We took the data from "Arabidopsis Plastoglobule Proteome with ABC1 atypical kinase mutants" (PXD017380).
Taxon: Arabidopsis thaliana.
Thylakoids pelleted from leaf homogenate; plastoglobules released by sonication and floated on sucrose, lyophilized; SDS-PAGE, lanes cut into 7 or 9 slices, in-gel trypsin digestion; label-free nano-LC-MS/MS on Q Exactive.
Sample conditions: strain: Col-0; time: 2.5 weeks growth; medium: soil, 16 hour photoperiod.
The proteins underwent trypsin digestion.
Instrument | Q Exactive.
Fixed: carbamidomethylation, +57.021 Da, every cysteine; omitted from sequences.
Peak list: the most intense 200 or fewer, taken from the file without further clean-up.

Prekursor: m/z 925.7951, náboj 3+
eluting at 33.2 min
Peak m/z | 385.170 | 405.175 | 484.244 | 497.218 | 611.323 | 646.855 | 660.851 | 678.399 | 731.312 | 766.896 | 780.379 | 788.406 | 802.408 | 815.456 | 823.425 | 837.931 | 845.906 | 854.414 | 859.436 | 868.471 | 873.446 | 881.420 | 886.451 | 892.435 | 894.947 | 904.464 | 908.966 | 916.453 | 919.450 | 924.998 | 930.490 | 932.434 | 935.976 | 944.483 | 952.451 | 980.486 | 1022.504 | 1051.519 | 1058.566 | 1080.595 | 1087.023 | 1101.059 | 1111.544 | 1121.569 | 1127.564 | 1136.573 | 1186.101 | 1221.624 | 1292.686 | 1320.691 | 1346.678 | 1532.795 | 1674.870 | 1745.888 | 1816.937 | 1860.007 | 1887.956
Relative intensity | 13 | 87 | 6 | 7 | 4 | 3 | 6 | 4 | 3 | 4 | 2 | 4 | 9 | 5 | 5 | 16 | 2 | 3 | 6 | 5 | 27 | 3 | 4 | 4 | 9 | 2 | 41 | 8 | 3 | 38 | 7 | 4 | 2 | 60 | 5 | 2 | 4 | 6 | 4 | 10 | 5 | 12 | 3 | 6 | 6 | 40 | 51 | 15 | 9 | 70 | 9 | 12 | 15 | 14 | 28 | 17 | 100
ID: KAVEIHHGWYVPDAAAAAPSEAVPM[Oxidation]AA
Confidence: 99%
Formula: C125H187N33O37S
Monoisotopic mass: 2774.3486 Da
Precursor error: +5.3 ppm
Intensity explained: 75%
Cleavages seen: 14 of 26
Labelled peaks:
mz,ion
405.175,y(4)
484.244,int(PSEAV)
611.323,b(10)^2
660.851,b(11)^2
678.399,b(6)
766.896,b(13)^2
802.408,b(14)^2
815.456,b(7)
837.931,b(15)^2
873.446,b(16)^2
904.464,p-64^3
908.966,b(17)^2
935.976,b(18)-17^2
944.483,b(18)^2
1058.566,b(9)
1101.059,b(21)^2
1127.564,b(22)-18^2
1136.573,b(22)^2
1186.101,b(23)^2
1221.624,b(10)
1320.691,b(11)
1532.795,b(13)
1674.870,b(15)
1745.888,b(16)
1816.937,b(17)
1887.956,b(18)